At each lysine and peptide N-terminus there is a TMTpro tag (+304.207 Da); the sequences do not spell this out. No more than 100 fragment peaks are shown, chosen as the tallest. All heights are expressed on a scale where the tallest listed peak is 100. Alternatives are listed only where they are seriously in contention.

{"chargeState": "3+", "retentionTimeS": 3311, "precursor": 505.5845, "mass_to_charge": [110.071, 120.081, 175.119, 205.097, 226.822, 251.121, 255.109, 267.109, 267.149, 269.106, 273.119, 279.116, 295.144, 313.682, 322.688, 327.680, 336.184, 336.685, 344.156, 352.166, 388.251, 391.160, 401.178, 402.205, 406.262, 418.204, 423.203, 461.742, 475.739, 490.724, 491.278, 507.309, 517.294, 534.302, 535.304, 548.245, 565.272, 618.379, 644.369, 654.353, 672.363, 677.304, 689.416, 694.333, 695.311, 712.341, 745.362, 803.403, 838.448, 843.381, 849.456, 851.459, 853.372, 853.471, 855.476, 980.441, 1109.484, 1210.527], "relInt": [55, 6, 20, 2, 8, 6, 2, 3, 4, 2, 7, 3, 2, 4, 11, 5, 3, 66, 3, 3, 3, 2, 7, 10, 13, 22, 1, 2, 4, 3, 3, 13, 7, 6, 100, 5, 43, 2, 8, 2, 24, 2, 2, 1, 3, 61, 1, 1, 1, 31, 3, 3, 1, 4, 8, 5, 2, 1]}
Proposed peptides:
  TEHMFFGADR [99%]
PTMs: only the fixed ones
Elemental formula: C61[13C]7H100N16[15N]2O19S
Error: +0.5 ppm
Intensity explained: 89%
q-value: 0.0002
Protein match: Pyruvate, phosphate dikinase (ppdK, Q6MNT6)
Residues: 589-598
Protein's organism: Bdellovibrio bacteriovorus
Observed mass: 1513.732 Da
Assigned peaks: 175.12 = y1 | 418.20 = y4 | 565.27 = y5 | 712.34 = y6 | 843.38 = y7 | 980.44 = y8 | 490.72 = y8^2+ | 1109.48 = y9 | 406.26 = b1 | 535.30 = b2 | 672.36 = b3 | 336.69 = b3^2+ | 803.40 = b4 | 402.21 = b4^2+ | 475.74 = b5^2+ | 273.12 = y2-NH3 | 344.16 = y3-NH3 | 401.18 = y4-NH3 | 548.25 = y5-NH3 | 694.33 = y6-H2O | 695.31 = y6-NH3 | 517.29 = b2-H2O | 654.35 = b3-H2O | 327.68 = b3-H2O^2+ | 507.31 = a2 | 644.37 = a3 | 205.10 = internal FG | 251.12 = internal MF-CO | 267.11 = internal EH | 267.15 = internal FF-CO | 269.11 = internal HM | 279.12 = internal MF | 295.14 = internal FF | 352.17 = internal FFG | 391.16 = internal FGAD | 423.20 = internal FFGA | 110.07 = H immonium | 120.08 = F immonium

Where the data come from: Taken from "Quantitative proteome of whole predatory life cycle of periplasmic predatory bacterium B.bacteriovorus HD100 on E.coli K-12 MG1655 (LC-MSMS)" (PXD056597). Sample source (organism): Bdellovibrio bacteriovorus HD100. Sample conditions: strain: HD100 and K-12 MG1655; material: cell pellet; genotype: wild type; medium: Ca/HEPES buffer. Proteolysis: trypsin. Mass spectrometer: Orbitrap Fusion Lumos.